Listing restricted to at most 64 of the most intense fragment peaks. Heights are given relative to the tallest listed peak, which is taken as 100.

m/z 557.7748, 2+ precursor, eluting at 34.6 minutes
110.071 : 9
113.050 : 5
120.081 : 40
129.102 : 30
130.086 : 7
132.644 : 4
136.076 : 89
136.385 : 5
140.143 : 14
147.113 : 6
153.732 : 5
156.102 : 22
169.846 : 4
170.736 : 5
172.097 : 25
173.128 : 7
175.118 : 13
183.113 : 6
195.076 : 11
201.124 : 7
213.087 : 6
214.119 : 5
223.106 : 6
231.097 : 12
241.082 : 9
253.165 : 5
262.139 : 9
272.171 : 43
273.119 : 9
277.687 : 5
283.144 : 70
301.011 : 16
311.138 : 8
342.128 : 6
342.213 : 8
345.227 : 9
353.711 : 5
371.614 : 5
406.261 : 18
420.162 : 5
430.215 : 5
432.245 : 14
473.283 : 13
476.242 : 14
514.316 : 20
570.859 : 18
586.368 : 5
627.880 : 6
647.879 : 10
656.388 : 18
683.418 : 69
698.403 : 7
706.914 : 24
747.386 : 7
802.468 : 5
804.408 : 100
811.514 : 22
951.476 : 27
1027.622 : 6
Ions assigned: 147.113: y1; 262.139: y2; 432.245: y4; 747.386: y6; 804.408: y7; 951.476: y8; 476.242: y8++; 311.138: b2; 129.102: y1-H2O; 130.086: y1-NH3; 283.144: a2; 120.081: imm(F); 136.076: imm(Y)
Best hit: YFGK(+72.02)DAVDK - probable
Mods: lactylation on K4
Monoisotopic mass: 1113.5342 Da
Error: +0.7 ppm
Intensity explained: 44%
Bond coverage: 6 of 8
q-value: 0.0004
From protein: phosphoglucomutase (alpha-D-glucose-1,6-bisphosphate-dependent) (LOC113216737, A0A6J1TGC4)
Position in protein: 64-72
Order not fixed by the main ion series: K4-D5, A6-V7

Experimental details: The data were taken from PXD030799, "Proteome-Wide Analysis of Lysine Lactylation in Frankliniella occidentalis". Origin (species): Frankliniella sp. BIOUG14947-G11. Conditions of this sample: material: whole insect; extract: anti-lactyllysine immunoaffinity enrichment. Digestion of the proteins employed trypsin. Fragmentation was carried out by HCD, with Q Exactive HF as the instrument.